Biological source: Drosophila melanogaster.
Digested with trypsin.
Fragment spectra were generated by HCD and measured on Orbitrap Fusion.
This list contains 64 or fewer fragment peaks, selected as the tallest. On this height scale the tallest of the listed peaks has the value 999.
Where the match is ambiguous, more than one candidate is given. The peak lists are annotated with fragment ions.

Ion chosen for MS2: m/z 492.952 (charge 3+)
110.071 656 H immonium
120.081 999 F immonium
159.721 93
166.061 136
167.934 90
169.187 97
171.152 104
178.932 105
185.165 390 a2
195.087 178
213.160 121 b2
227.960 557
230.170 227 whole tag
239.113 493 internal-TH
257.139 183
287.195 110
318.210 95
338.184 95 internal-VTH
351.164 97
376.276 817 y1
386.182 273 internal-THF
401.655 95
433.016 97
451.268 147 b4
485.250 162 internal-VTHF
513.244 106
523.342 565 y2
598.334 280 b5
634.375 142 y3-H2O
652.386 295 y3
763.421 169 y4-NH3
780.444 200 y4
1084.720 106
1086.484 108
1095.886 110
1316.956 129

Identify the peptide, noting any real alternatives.
LVTHFVQEFK(+229.16) 0.99

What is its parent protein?
Heat shock 70 kDa protein cognate 4 (Hsc70-4, P11147), residues 237 to 246.

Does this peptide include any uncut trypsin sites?
None were missed.

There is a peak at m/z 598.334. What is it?
Ion b5 is the peak at m/z 598.334: the first 5 residues (LVTHF), charge 1+.